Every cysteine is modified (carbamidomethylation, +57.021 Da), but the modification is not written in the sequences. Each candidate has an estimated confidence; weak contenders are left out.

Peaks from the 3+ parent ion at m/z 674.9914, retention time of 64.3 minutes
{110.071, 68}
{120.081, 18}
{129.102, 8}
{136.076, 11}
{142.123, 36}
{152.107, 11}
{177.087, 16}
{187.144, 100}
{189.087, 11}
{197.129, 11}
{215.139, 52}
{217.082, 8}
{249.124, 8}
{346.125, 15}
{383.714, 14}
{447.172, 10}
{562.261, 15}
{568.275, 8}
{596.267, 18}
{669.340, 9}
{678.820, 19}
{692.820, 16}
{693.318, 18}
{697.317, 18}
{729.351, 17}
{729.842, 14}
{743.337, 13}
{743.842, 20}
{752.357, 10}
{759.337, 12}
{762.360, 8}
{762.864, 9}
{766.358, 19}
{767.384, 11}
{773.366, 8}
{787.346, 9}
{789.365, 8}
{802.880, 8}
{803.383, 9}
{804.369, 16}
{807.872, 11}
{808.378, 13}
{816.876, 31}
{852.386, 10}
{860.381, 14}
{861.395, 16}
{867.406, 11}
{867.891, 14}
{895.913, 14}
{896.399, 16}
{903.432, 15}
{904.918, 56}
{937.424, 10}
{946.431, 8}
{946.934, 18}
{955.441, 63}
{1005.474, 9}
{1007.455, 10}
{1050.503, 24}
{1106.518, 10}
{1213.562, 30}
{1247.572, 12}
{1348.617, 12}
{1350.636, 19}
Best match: ITSEELHYFVQNHFTSA
Match confidence: confident
Runners-up: none
Chemical formula: C92H131N23O29
Monoisotopic mass: 2021.9483 Da
Precursor error: +2.0 ppm
Share of listed intensity explained: 56%
Backbone bonds with an ion: 10 of 16
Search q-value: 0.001
Protein: Cytochrome b-c1 complex subunit 2, mitochondrial (Uqcrc2, Q9DB77)
Species: Mus musculus
Interpreted peaks: 110.07 immonium H, 120.08 immonium F, 136.08 immonium Y, 177.09 y2, 187.14 a2, 189.09 int TS, 197.13 b2-H2O, 215.14 b2, 217.08 int SE, 249.12 int FT, 346.13 int SEE, 447.17 int TSEE, 562.26 y5, 787.35 y7-NH3, 804.37 y7, 861.40 y14++, 895.91 y15-H2O++, 896.40 y15-NH3++, 903.43 y8, 904.92 y15++, 946.43 y16-H2O++, 946.93 y16-NH3++, 955.44 y16++, 1050.50 y9, 1213.56 y10, 1350.64 y11

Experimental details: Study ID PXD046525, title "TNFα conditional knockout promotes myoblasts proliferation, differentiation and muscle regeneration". Organism of origin: Mus musculus. The sample: material: primary myoblasts; genotype: floxed control (Tnf flox); time: 2 days differentiation; extract: nuclear protein fraction. Enzymatic digestion was performed using trypsin. Instrument: Orbitrap Exploris 480; fragmentation: HCD.